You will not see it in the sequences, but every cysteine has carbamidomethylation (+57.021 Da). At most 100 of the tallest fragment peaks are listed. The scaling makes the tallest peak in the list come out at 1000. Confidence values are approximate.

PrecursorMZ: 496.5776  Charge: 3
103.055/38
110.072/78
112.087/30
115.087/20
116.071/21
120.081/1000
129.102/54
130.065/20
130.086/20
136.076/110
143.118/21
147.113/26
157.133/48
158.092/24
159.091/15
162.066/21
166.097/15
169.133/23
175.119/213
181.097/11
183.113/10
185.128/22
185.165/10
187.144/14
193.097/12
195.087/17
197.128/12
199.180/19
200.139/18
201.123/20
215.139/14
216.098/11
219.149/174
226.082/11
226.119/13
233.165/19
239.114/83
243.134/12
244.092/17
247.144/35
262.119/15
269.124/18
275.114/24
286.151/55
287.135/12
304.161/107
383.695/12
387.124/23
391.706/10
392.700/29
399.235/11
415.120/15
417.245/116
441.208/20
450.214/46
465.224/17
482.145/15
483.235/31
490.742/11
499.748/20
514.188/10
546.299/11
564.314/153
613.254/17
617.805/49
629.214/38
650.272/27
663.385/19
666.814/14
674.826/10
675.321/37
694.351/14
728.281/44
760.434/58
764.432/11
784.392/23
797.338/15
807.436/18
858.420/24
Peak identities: 175.119 y1, 304.161 y2, 417.245 y3, 564.314 y4, 663.385 y5, 760.434 y6, 450.214 y7^2, 499.748 y8^2, 247.144 b2, 728.281 b6, 158.092 y1-17, 286.151 y2-18, 287.135 y2-17, 399.235 y3-18, 546.299 y4-18, 441.208 y7-18^2, 490.742 y8-18^2, 219.149 a2, 169.133 int PV-28, 197.128 int PV, 215.139 int LE-28, 216.098 int NE-28, 226.082 int NE-18, 243.134 int LE, 244.092 int NE, 262.119 int FN, 482.145 int NEVD[Cation:Al], 112.087 imm. R-17, 120.081 imm. F
Best match: VFNEVDPVFLER + an aluminium ion in place of three protons (+23.958 Da) (site open)
How sure: fairly high, 90%
Could also be: none in contention
Source protein: Fe-S oxidoreductase (COPRO5265_1239, B5Y9U8)

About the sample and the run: Cells separated from substrate by centrifugation, bead-beating lysis, SDS-PAGE with each lane cut into 16 slices, in-gel trypsin digestion, C18 desalting; nanoLC-MS/MS on Q Exactive, 90 min gradient, data-dependent top-10, label-free quantification. The sample: organism: SEM1b microbial consortium (Ruminiclostridium thermocellum, Coprothermobacter proteolyticus, Methanothermobacter thermautotrophicus and others); material: cells from culture; medium: spruce cellulose medium; time: 23 h. Protease: trypsin. MS instrument: Q Exactive | fragmentation: HCD.